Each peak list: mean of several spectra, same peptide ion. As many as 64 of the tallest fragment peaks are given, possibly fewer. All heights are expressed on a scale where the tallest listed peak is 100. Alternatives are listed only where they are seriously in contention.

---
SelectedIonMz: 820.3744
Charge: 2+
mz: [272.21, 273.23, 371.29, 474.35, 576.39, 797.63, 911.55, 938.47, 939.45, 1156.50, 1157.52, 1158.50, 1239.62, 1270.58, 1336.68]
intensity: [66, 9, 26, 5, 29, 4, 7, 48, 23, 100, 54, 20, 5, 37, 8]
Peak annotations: b3 272.21; b4 371.29; y5 576.39; y8 938.47; y8 isotope 939.45; y10 1156.50; y10 isotope 1157.52; a13 1336.68
Proposed peptide: TLGVISMSC(+57.02)DNDATR
Certainty: 90%
Molecular formula: C64H110N20O26S2; Bonds covered: 5 of 14; Order not fixed by the main ion series: T1-G3, S6-M7, S8-D10, N11-R15

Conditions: Sample: Zea mays. Method used for fragmentation: HCD. Fragments were measured at unit resolution, so match them within 0.5 m/z.